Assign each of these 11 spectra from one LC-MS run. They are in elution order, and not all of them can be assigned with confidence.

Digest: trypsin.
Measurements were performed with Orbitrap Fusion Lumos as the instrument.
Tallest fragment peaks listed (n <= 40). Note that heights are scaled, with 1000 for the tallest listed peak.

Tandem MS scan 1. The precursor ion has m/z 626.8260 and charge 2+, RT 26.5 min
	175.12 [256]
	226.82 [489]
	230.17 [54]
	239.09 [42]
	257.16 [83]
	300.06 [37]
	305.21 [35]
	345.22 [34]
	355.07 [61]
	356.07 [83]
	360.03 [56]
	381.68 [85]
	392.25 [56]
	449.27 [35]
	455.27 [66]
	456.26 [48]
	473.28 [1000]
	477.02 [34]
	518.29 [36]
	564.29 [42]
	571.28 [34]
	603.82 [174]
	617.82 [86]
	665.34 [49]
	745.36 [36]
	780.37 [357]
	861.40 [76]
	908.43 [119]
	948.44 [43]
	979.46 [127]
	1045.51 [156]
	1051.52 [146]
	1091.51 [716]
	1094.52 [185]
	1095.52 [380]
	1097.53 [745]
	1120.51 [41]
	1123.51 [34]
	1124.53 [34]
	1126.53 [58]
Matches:
- [+304.2071]-SGS[+27.9949]TDQAVR - 75%
- [+304.2071]-SGST[+27.9949]DQAVR - 15%
Observed mass: 1251.637 Da
Peak labels under the best match:
	175.12 [256] y1
	226.82 [489] unknown
	230.17 [54] unknown
	239.09 [42] unknown
	257.16 [83] y2-NH3
	300.06 [37] unknown
	305.21 [35] intact tag
	345.22 [34] y3
	355.07 [61] unknown
	356.07 [83] unknown
	360.03 [56] unknown
	381.68 [85] unknown
	392.25 [56] b1
	449.27 [35] b2
	455.27 [66] y4-H2O
	456.26 [48] y4-NH3
	473.28 [1000] y4
	477.02 [34] unknown
	518.29 [36] unknown
	564.29 [42] b3
	571.28 [34] y5-NH3
	603.82 [174] unknown
	617.82 [86] precursor-H2O^2
	665.34 [49] b4
	745.36 [36] unknown
	780.37 [357] b5
	861.40 [76] y8
	908.43 [119] b6
	948.44 [43] unknown
	979.46 [127] b7
	1045.51 [156] unknown
	1051.52 [146] unknown
	1091.51 [716] unknown
	1094.52 [185] unknown
	1095.52 [380] unknown
	1097.53 [745] unknown
	1120.51 [41] unknown
	1123.51 [34] unknown
	1124.53 [34] unknown
	1126.53 [58] unknown

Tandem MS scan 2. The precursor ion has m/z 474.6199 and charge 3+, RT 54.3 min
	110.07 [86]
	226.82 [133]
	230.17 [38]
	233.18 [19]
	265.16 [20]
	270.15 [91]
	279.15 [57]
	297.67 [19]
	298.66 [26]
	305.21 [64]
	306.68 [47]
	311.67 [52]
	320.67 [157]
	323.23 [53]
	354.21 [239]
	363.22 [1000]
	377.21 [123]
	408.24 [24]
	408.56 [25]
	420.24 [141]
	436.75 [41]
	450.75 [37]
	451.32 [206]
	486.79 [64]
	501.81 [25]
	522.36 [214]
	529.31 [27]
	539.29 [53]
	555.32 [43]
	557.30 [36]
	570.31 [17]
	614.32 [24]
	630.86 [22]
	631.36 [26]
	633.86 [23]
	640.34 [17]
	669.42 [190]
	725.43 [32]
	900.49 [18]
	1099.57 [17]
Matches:
- [+304.2071]-DHT[-18.0106]LFAK[+304.2071] - 90%
Cleavages seen: 6 of 6
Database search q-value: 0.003
Observed mass: 1420.838 Da
Peak labels:
	110.07 [86] imm. H
	226.82 [133] unknown
	230.17 [38] unknown
	233.18 [19] unknown
	265.16 [20] unknown
	270.15 [91] b2-H2O^2
	279.15 [57] b2^2
	297.67 [19] unknown
	298.66 [26] unknown
	305.21 [64] intact tag
	306.68 [47] unknown
	311.67 [52] b3-H2O^2
	320.67 [157] b3^2
	323.23 [53] unknown
	354.21 [239] unknown
	363.22 [1000] unknown
	377.21 [123] b4^2
	408.24 [24] unknown
	408.56 [25] unknown
	420.24 [141] b1
	436.75 [41] unknown
	450.75 [37] b5^2
	451.32 [206] y1
	486.79 [64] unknown
	501.81 [25] y6^2
	522.36 [214] y2
	529.31 [27] a2
	539.29 [53] b2-H2O
	555.32 [43] unknown
	557.30 [36] b2
	570.31 [17] unknown
	614.32 [24] unknown
	630.86 [22] unknown
	631.36 [26] unknown
	633.86 [23] unknown
	640.34 [17] b3
	669.42 [190] y3
	725.43 [32] unknown
	900.49 [18] b5
	1099.57 [17] unknown

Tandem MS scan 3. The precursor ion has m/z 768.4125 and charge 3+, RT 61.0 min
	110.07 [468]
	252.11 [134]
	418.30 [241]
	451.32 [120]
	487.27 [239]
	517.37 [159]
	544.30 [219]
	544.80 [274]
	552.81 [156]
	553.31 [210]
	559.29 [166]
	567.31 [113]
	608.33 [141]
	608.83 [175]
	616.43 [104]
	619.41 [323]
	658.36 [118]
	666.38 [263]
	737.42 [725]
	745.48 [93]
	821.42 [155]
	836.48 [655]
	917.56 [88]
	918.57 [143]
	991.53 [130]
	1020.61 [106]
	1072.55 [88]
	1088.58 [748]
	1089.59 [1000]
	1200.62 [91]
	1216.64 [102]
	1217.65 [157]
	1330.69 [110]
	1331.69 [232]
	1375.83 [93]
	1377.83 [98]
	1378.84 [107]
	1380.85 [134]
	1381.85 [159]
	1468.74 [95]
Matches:
- [+304.2071]-S[+27.9949]FVAVHNQPGLYVGQQAR - 90%
Cleavages seen: 11 of 17
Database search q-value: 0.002
Observed mass: 2302.216 Da
Peak labels:
	110.07 [468] imm. H
	252.11 [134] internal HN
	418.30 [241] unknown
	451.32 [120] unknown
	487.27 [239] b6^2
	517.37 [159] unknown
	544.30 [219] b7^2
	544.80 [274] y10^2
	552.81 [156] unknown
	553.31 [210] unknown
	559.29 [166] y5
	567.31 [113] b2
	608.33 [141] b8^2
	608.83 [175] y11^2
	616.43 [104] unknown
	619.41 [323] unknown
	658.36 [118] y6
	666.38 [263] b3
	737.42 [725] b4
	745.48 [93] unknown
	821.42 [155] y7
	836.48 [655] b5
	917.56 [88] unknown
	918.57 [143] unknown
	991.53 [130] y9
	1020.61 [106] unknown
	1072.55 [88] unknown
	1088.58 [748] y10
	1089.59 [1000] y10 M+1
	1200.62 [91] unknown
	1216.64 [102] y11
	1217.65 [157] unknown
	1330.69 [110] y12
	1331.69 [232] unknown
	1375.83 [93] unknown
	1377.83 [98] unknown
	1378.84 [107] unknown
	1380.85 [134] unknown
	1381.85 [159] unknown
	1468.74 [95] unknown

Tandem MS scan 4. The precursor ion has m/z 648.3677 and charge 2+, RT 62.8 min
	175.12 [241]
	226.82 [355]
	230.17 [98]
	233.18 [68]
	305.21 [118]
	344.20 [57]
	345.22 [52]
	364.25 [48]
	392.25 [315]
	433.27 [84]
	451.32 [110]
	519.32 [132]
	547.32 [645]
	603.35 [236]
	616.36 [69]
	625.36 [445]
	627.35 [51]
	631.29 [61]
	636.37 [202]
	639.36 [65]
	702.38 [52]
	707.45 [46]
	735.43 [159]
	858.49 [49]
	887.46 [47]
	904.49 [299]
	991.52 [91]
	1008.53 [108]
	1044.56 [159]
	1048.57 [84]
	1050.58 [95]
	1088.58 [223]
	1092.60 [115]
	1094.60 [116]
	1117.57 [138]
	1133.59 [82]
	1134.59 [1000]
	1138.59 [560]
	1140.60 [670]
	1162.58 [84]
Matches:
- [+304.2071]-SPFVTS[+27.9949]GIR - 55%
- [+304.2071]-SPFVT[+27.9949]SGIR - 35%
Observed mass: 1294.721 Da
Peak labels under the best match:
	175.12 [241] y1
	226.82 [355] unknown
	230.17 [98] unknown
	233.18 [68] unknown
	305.21 [118] intact tag
	344.20 [57] internal PFV
	345.22 [52] y3
	364.25 [48] a1
	392.25 [315] b1
	433.27 [84] unknown
	451.32 [110] unknown
	519.32 [132] unknown
	547.32 [645] unknown
	603.35 [236] unknown
	616.36 [69] unknown
	625.36 [445] unknown
	627.35 [51] unknown
	631.29 [61] unknown
	636.37 [202] b3
	639.36 [65] precursor-H2O^2
	702.38 [52] unknown
	707.45 [46] unknown
	735.43 [159] b4
	858.49 [49] unknown
	887.46 [47] y8-NH3
	904.49 [299] y8
	991.52 [91] unknown
	1008.53 [108] b7
	1044.56 [159] unknown
	1048.57 [84] unknown
	1050.58 [95] unknown
	1088.58 [223] unknown
	1092.60 [115] unknown
	1094.60 [116] unknown
	1117.57 [138] unknown
	1133.59 [82] unknown
	1134.59 [1000] unknown
	1138.59 [560] unknown
	1140.60 [670] unknown
	1162.58 [84] unknown

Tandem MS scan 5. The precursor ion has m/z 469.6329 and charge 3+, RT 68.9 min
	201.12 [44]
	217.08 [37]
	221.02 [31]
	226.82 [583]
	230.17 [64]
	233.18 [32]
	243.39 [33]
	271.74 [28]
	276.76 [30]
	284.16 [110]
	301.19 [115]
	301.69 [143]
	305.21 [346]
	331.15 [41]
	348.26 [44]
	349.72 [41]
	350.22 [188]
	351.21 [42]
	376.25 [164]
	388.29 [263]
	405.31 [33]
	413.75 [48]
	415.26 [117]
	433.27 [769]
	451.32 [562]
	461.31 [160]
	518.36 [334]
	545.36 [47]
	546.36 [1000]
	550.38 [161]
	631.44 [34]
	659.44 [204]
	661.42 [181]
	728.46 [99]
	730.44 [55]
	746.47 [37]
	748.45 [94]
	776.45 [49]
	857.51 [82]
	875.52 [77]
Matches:
- [+304.2071]-AGILSE[-18.0106]VK[+304.2071] - 80%
- [+304.2071]-AGILS[-18.0106]EVK[+304.2071] - 10%
Protein's organism: Bdellovibrio bacteriovorus
Observed mass: 1405.877 Da
Peak labels under the best match:
	201.12 [44] internal LS
	217.08 [37] unknown
	221.02 [31] unknown
	226.82 [583] unknown
	230.17 [64] unknown
	233.18 [32] unknown
	243.39 [33] unknown
	271.74 [28] unknown
	276.76 [30] unknown
	284.16 [110] unknown
	301.19 [115] unknown
	301.69 [143] unknown
	305.21 [346] intact tag
	331.15 [41] unknown
	348.26 [44] a1
	349.72 [41] unknown
	350.22 [188] unknown
	351.21 [42] unknown
	376.25 [164] b1
	388.29 [263] unknown
	405.31 [33] unknown
	413.75 [48] unknown
	415.26 [117] b2-H2O
	433.27 [769] b2
	451.32 [562] y1
	461.31 [160] unknown
	518.36 [334] a3
	545.36 [47] unknown
	546.36 [1000] b3
	550.38 [161] y2
	631.44 [34] a4
	659.44 [204] b4
	661.42 [181] y3
	728.46 [99] b5-H2O
	730.44 [55] y4-H2O
	746.47 [37] b5
	748.45 [94] y4
	776.45 [49] unknown
	857.51 [82] b6
	875.52 [77] unknown

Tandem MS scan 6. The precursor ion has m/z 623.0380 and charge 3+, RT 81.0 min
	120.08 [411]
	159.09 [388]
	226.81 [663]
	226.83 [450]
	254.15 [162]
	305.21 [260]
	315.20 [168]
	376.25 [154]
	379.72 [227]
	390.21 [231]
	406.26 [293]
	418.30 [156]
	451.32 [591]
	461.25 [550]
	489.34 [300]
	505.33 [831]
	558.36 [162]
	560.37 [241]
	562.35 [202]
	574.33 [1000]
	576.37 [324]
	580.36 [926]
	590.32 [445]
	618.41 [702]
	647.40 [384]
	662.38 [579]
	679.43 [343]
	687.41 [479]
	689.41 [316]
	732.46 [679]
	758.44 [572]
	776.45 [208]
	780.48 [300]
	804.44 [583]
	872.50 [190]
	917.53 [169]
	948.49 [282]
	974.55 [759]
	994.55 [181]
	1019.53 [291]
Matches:
- [+304.2071]-ALAES[+27.9949]IGITVEK[+304.2071] - 80%
- another sequence or form - 20%
Observed mass: 1866.092 Da
Peak labels:
	120.08 [411] unknown
	159.09 [388] unknown
	226.81 [663] unknown
	226.83 [450] unknown
	254.15 [162] unknown
	305.21 [260] intact tag
	315.20 [168] unknown
	376.25 [154] b1
	379.72 [227] unknown
	390.21 [231] unknown
	406.26 [293] unknown
	418.30 [156] unknown
	451.32 [591] y1
	461.25 [550] unknown
	489.34 [300] b2
	505.33 [831] unknown
	558.36 [162] unknown
	560.37 [241] b3
	562.35 [202] y2-H2O
	574.33 [1000] unknown
	576.37 [324] unknown
	580.36 [926] y2
	590.32 [445] unknown
	618.41 [702] unknown
	647.40 [384] unknown
	662.38 [579] unknown
	679.43 [343] y3
	687.41 [479] unknown
	689.41 [316] b4
	732.46 [679] unknown
	758.44 [572] unknown
	776.45 [208] a5
	780.48 [300] y4
	804.44 [583] b5
	872.50 [190] unknown
	917.53 [169] b6
	948.49 [282] unknown
	974.55 [759] b7
	994.55 [181] unknown
	1019.53 [291] unknown

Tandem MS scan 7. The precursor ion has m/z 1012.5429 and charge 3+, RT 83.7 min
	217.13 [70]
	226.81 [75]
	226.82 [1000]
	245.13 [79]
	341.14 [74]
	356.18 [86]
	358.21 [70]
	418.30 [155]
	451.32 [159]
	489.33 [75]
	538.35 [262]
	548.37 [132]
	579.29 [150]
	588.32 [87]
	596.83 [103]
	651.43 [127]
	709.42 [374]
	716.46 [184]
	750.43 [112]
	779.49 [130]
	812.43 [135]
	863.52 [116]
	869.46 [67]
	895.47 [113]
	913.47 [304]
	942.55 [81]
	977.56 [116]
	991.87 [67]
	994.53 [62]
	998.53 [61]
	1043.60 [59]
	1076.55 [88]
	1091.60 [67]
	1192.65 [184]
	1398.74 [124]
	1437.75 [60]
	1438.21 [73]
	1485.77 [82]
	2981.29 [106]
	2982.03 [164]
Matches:
- [+304.2071]-LASSSLNNTPFLSPEETYQLSK[+304.2071] isolated at M+1 - 99%
Cleavages seen: 15 of 21
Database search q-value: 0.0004
Observed mass: 3034.607 Da (M+1 peak)
Peak labels:
	217.13 [70] internal PF-CO
	226.81 [75] unknown
	226.82 [1000] unknown
	245.13 [79] internal PF
	341.14 [74] unknown
	356.18 [86] unknown
	358.21 [70] internal PFL
	418.30 [155] b1
	451.32 [159] y1
	489.33 [75] b2
	538.35 [262] y2
	548.37 [132] a3
	579.29 [150] unknown
	588.32 [87] unknown
	596.83 [103] unknown
	651.43 [127] y3
	709.42 [374] unknown
	716.46 [184] unknown
	750.43 [112] b5
	779.49 [130] y4
	812.43 [135] unknown
	863.52 [116] b6
	869.46 [67] unknown
	895.47 [113] unknown
	913.47 [304] y13-NH3^2
	942.55 [81] y5
	977.56 [116] b7
	991.87 [67] unknown
	994.53 [62] unknown
	998.53 [61] unknown
	1043.60 [59] y6
	1076.55 [88] unknown
	1091.60 [67] b8
	1192.65 [184] b9
	1398.74 [124] y9
	1437.75 [60] unknown
	1438.21 [73] unknown
	1485.77 [82] y10
	2981.29 [106] unknown
	2982.03 [164] unknown

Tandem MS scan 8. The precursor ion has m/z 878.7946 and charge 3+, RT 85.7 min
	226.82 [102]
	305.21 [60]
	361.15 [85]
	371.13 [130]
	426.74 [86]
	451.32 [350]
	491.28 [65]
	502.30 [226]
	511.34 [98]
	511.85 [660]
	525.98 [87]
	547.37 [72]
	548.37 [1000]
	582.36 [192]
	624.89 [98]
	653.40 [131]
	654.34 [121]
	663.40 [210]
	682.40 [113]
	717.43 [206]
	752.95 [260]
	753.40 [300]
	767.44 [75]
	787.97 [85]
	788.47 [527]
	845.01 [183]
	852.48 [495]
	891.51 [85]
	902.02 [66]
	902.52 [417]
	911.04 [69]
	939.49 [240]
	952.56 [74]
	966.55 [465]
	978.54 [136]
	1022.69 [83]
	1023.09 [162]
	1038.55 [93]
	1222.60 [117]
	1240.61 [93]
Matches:
- [+304.2071]-ADYVVFN[-17.0265]GSVGSLVGDNAMK[+304.2071] - 70%
- another sequence or form - 30%
Observed mass: 2633.362 Da
Peak labels:
	226.82 [102] unknown
	305.21 [60] intact tag
	361.15 [85] unknown
	371.13 [130] unknown
	426.74 [86] unknown
	451.32 [350] y1
	491.28 [65] b2
	502.30 [226] unknown
	511.34 [98] unknown
	511.85 [660] unknown
	525.98 [87] unknown
	547.37 [72] unknown
	548.37 [1000] unknown
	582.36 [192] y2
	624.89 [98] unknown
	653.40 [131] y3
	654.34 [121] b3
	663.40 [210] unknown
	682.40 [113] unknown
	717.43 [206] unknown
	752.95 [260] unknown
	753.40 [300] b4
	767.44 [75] y4
	787.97 [85] unknown
	788.47 [527] unknown
	845.01 [183] unknown
	852.48 [495] b5
	891.51 [85] unknown
	902.02 [66] unknown
	902.52 [417] unknown
	911.04 [69] unknown
	939.49 [240] y6
	952.56 [74] unknown
	966.55 [465] unknown
	978.54 [136] unknown
	1022.69 [83] unknown
	1023.09 [162] unknown
	1038.55 [93] y7
	1222.60 [117] b9-H2O
	1240.61 [93] b9

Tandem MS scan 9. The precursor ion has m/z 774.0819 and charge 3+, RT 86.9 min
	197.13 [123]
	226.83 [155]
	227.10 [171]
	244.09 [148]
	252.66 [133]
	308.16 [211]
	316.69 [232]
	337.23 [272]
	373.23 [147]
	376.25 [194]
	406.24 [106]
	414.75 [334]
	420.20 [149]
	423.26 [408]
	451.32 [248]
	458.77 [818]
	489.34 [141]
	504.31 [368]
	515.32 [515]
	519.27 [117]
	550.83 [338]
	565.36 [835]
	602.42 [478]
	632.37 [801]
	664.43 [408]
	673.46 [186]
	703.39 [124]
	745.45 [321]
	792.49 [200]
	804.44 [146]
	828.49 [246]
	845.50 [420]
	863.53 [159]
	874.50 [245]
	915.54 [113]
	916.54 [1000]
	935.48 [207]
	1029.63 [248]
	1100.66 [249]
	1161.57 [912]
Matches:
- [+304.2071]-AQQLT[+27.9949]LTAPEMTALVGGMR - 60%
- [+304.2071]-AQQLTLT[+27.9949]APEMTALVGGMR - 30%
Observed mass: 2319.224 Da
Peak labels under the best match:
	197.13 [123] unknown
	226.83 [155] unknown
	227.10 [171] unknown
	244.09 [148] unknown
	252.66 [133] unknown
	308.16 [211] unknown
	316.69 [232] unknown
	337.23 [272] unknown
	373.23 [147] unknown
	376.25 [194] b1
	406.24 [106] unknown
	414.75 [334] unknown
	420.20 [149] y4
	423.26 [408] unknown
	451.32 [248] unknown
	458.77 [818] unknown
	489.34 [141] unknown
	504.31 [368] b2
	515.32 [515] unknown
	519.27 [117] y5
	550.83 [338] unknown
	565.36 [835] unknown
	602.42 [478] unknown
	632.37 [801] b3
	664.43 [408] unknown
	673.46 [186] unknown
	703.39 [124] y7
	745.45 [321] b4
	792.49 [200] unknown
	804.44 [146] y8
	828.49 [246] unknown
	845.50 [420] unknown
	863.53 [159] unknown
	874.50 [245] b5
	915.54 [113] unknown
	916.54 [1000] unknown
	935.48 [207] y9
	1029.63 [248] unknown
	1100.66 [249] unknown
	1161.57 [912] y11

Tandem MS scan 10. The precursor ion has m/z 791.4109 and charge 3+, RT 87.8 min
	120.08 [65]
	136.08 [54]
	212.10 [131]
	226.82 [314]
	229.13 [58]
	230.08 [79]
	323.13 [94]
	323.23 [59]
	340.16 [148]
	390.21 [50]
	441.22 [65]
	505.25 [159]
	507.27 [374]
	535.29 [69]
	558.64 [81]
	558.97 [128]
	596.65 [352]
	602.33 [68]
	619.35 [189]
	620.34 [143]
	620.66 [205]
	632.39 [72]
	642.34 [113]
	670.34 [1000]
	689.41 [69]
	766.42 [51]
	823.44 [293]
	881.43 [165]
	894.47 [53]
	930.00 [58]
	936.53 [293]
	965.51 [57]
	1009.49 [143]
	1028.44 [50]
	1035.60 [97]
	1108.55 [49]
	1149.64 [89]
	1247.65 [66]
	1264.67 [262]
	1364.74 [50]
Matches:
- [+304.2071]-SDYPNQVN[+0.9840]NVLGFPSIFR - 35%
- another sequence or form - 65%
Observed mass: 2371.211 Da
Peak labels:
	120.08 [65] imm. F
	136.08 [54] imm. Y
	212.10 [131] internal PN
	226.82 [314] unknown
	229.13 [58] unknown
	230.08 [79] internal N[+0.9840]N
	323.13 [94] unknown
	323.23 [59] unknown
	340.16 [148] internal PNQ
	390.21 [50] unknown
	441.22 [65] unknown
	505.25 [159] unknown
	507.27 [374] b2
	535.29 [69] unknown
	558.64 [81] unknown
	558.97 [128] unknown
	596.65 [352] unknown
	602.33 [68] y5-NH3
	619.35 [189] y5
	620.34 [143] unknown
	620.66 [205] unknown
	632.39 [72] unknown
	642.34 [113] a3
	670.34 [1000] b3
	689.41 [69] unknown
	766.42 [51] y6
	823.44 [293] y7
	881.43 [165] b5
	894.47 [53] unknown
	930.00 [58] unknown
	936.53 [293] y8
	965.51 [57] unknown
	1009.49 [143] b6
	1028.44 [50] unknown
	1035.60 [97] y9
	1108.55 [49] b7
	1149.64 [89] y10
	1247.65 [66] y11-NH3
	1264.67 [262] y11
	1364.74 [50] unknown

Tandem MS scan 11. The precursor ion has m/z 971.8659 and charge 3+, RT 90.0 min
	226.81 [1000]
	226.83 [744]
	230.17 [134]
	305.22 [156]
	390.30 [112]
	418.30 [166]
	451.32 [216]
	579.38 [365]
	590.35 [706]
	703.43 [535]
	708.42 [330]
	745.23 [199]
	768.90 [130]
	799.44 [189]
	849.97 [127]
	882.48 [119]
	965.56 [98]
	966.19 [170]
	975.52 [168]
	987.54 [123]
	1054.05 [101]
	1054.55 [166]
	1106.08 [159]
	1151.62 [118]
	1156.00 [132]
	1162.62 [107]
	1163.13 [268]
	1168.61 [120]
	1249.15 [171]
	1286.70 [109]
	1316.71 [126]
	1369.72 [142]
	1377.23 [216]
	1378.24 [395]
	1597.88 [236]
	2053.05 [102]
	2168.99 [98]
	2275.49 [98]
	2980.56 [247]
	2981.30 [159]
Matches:
- [+304.2071]-LGDLPGNLMTPTILADSAVEGAK[+304.2071] and a sodium ion in place of a proton (+21.982 Da), position not fixed by the fragments - 40%
- another sequence or form - 60%
Observed mass: 2912.576 Da
Peak labels:
	226.81 [1000] unknown
	226.83 [744] unknown
	230.17 [134] unknown
	305.22 [156] intact tag
	390.30 [112] a1
	418.30 [166] b1
	451.32 [216] y1
	579.38 [365] y3
	590.35 [706] b3
	703.43 [535] b4
	708.42 [330] y4
	745.23 [199] unknown
	768.90 [130] unknown
	799.44 [189] y13^2
	849.97 [127] y14^2
	882.48 [119] unknown
	965.56 [98] y7
	966.19 [170] precursor-NH3^3
	975.52 [168] unknown
	987.54 [123] unknown
	1054.05 [101] unknown
	1054.55 [166] unknown
	1106.08 [159] y19^2
	1151.62 [118] unknown
	1156.00 [132] unknown
	1162.62 [107] y20^2
	1163.13 [268] y20^2 M+1
	1168.61 [120] unknown
	1249.15 [171] unknown
	1286.70 [109] y10
	1316.71 [126] b10
	1369.72 [142] unknown
	1377.23 [216] unknown
	1378.24 [395] unknown
	1597.88 [236] y13
	2053.05 [102] unknown
	2168.99 [98] unknown
	2275.49 [98] unknown
	2980.56 [247] unknown
	2981.30 [159] unknown